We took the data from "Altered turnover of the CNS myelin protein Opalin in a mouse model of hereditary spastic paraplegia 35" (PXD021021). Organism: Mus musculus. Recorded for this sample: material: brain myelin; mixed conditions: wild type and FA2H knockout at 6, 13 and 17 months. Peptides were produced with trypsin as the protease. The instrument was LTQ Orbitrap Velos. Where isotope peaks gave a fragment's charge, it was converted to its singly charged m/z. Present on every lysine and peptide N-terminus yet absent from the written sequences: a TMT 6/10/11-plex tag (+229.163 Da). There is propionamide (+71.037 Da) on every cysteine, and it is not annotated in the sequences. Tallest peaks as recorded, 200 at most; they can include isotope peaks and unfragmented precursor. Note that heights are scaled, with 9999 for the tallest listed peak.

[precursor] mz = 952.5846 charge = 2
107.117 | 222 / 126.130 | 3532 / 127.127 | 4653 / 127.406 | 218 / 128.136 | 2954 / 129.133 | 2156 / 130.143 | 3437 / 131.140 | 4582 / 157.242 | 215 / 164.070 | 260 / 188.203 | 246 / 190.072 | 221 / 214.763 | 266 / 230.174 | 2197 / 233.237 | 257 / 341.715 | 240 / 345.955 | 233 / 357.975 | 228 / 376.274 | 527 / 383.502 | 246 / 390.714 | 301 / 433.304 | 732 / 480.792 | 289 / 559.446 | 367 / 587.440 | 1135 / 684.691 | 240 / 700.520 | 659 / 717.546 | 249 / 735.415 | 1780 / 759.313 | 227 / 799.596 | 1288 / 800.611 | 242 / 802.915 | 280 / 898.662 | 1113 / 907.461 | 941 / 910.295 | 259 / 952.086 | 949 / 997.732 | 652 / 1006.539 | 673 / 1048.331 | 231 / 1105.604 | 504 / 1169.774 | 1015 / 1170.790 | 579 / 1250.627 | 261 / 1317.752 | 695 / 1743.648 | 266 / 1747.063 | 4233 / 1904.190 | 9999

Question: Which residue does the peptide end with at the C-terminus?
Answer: Lysine, symbol K.

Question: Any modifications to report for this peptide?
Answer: No reportable modification.

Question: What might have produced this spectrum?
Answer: KLVVVGDGACGK
Assignment confidence: 99%
Close rivals: n/a

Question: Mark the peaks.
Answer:
- reporter, 126.130
- reporter, 127.127
- reporter, 128.136
- reporter, 129.133
- reporter, 130.143
- reporter, 131.140
- cleaved tag, 230.174
- y1, 376.274
- y2, 433.304
- a1, 559.446
- b1, 587.440
- b2, 700.520
- y5, 735.415
- b3, 799.596
- b4, 898.662
- y7, 907.461
- b5, 997.732
- y8, 1006.539
- y9, 1105.604
- b7, 1169.774
- y11, 1317.752
- precursor, 1904.190

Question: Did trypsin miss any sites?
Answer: Missed cleavages: 1; C-terminal to K1.

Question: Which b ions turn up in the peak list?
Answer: b1, b2, b3, b4, b5 and b7.

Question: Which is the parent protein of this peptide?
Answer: Rho-related GTP-binding protein RhoB (Rhob, P62746), residues 7 to 18.

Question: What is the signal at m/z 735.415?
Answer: The signal at m/z 735.415 corresponds to y5, namely the last 5 residues (GACGK), charge 1+.